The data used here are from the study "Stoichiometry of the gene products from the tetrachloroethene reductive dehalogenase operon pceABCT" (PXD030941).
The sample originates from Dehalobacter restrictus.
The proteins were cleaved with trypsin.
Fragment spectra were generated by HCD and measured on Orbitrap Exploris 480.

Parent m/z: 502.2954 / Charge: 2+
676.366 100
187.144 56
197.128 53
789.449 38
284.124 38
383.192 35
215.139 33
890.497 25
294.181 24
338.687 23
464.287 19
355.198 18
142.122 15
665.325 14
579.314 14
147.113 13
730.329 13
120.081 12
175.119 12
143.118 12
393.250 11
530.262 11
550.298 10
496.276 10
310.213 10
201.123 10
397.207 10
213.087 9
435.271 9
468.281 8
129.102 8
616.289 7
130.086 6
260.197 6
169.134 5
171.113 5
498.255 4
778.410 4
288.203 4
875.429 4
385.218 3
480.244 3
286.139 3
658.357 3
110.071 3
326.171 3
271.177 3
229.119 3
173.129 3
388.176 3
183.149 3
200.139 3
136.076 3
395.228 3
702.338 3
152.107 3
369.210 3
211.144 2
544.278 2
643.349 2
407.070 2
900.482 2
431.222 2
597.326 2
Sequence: ITLPDAVFK [confident, 99%]
Explained intensity: 74%
Backbone bonds with an ion: 8 of 8
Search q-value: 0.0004
Species: Dehalobacter restrictus
Measured neutral mass: 1002.576 Da
Peak annotations:
Imm-F	120.081
y1-H2O+	129.102
y1-NH3+	130.086
internal AV-CO	143.118
y1+	147.113
internal AV	171.113
internal LP-CO	183.149
a2+	187.144
b2-H2O+	197.128
internal LP	211.144
internal PD	213.087
b2+	215.139
internal PDA	284.124
internal DAV	286.139
y2+	294.181
b3-H2O+	310.213
internal LPD	326.171
y6++	338.687
internal PDAV	383.192
y3+	393.250
y7++	395.228
internal LPDA	397.207
y4+	464.287
internal PDAVF	530.262
y5+	579.314
y6-H2O+	658.357
y6+	676.366
y7+	789.449
y8+	890.497
Probable second peptide in the scan: RC[Carbamidomethyl]ADINLDDFLR, 3+, precursor 503.25. Ions: y1+ 175.119, y2+ 288.203, b3+ 388.176, y3+ 435.271, y4+ 550.298, b5+ 616.289, y5+ 665.325, b6+ 730.329, y6+ 778.410